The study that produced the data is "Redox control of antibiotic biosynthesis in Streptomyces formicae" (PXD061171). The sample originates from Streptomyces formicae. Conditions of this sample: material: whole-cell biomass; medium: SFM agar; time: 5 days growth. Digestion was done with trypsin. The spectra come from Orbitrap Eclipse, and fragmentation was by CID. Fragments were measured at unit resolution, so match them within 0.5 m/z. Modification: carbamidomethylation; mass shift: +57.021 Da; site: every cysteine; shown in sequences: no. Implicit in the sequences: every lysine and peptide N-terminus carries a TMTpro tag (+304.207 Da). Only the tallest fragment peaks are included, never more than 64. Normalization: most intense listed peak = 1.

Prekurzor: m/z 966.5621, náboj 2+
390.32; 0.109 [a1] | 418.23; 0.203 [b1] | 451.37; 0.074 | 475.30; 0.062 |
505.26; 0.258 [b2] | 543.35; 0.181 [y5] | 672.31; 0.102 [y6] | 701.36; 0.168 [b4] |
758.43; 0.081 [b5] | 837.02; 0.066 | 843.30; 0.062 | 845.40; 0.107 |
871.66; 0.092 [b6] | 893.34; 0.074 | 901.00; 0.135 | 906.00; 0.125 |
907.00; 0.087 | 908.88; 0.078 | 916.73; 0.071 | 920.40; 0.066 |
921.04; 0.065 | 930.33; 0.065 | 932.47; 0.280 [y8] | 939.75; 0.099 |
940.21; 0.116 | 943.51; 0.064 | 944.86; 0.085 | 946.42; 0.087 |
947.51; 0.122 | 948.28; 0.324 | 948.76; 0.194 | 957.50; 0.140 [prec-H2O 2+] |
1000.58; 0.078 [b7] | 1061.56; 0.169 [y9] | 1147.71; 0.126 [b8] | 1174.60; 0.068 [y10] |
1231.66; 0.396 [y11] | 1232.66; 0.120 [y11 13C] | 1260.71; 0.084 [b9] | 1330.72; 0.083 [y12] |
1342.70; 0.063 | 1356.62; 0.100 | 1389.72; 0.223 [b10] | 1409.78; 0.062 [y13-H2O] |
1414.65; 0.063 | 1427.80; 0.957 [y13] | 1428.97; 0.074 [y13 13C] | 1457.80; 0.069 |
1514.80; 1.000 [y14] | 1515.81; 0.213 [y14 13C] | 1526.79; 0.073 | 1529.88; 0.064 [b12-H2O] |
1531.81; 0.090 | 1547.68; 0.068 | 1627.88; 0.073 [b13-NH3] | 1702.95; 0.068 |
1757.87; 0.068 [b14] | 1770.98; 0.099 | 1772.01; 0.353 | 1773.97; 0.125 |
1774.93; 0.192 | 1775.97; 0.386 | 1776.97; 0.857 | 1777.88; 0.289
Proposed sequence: LSPVGLEFIESAPLR, 99%
Modifications: only the fixed ones | Molecular formula: C83[13C]7H147N19[15N]2O25 | Calculated monoisotopic mass: 1931.1053 Da | Precursor error: +2.3 ppm | Matched intensity: 52% | Protein's organism: Streptomyces formicae | Observed mass: 1931.110 Da